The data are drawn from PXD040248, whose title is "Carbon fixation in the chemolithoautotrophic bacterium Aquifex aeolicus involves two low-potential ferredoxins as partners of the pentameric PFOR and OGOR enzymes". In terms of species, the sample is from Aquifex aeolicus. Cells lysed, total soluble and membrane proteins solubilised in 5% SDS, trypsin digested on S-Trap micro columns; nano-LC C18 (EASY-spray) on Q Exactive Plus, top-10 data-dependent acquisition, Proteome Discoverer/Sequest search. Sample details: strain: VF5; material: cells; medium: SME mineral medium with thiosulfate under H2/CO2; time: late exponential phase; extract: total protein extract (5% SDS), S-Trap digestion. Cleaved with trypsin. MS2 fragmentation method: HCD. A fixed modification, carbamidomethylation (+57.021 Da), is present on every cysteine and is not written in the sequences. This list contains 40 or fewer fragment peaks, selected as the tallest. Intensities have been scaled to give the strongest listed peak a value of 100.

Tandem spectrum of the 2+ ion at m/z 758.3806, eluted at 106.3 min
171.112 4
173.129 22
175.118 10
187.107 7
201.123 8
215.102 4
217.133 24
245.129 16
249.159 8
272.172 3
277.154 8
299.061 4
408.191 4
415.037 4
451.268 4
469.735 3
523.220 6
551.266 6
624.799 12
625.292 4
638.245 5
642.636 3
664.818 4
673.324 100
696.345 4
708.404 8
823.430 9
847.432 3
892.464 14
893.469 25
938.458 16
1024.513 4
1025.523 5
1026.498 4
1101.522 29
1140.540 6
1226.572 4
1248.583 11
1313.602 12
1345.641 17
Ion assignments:
m/z 171.112: b2
m/z 175.118: y1
m/z 217.133: internal PF-28
m/z 245.129: internal PF
m/z 249.159: internal LY-28
m/z 277.154: internal LY
m/z 408.191: internal PFY
m/z 451.268: y3
m/z 469.735: y7^2
m/z 523.220: internal PFYD
m/z 551.266: y8^2
m/z 624.799: y9^2
m/z 638.245: internal PFYDD
m/z 673.324: y10^2
m/z 708.404: y5
m/z 823.430: y6
m/z 938.458: y7
m/z 1101.522: y8
m/z 1248.583: y9
m/z 1345.641: y10
Rank 1: GIPFYDDKELYR (0.99)
Calculated mass: 1514.7405 Da
Precursor mass error: +4.0 ppm
Share of listed intensity explained: 68%
Bonds covered: 8 of 11
Protein match: N(4)-bis(aminopropyl)spermidine synthase (bpsA, O67635)
Location: 102-113
Species: Aquifex aeolicus
Neutral mass: 1514.747 Da
Order taken from the database: G1-I2, K8-E9, L10-Y11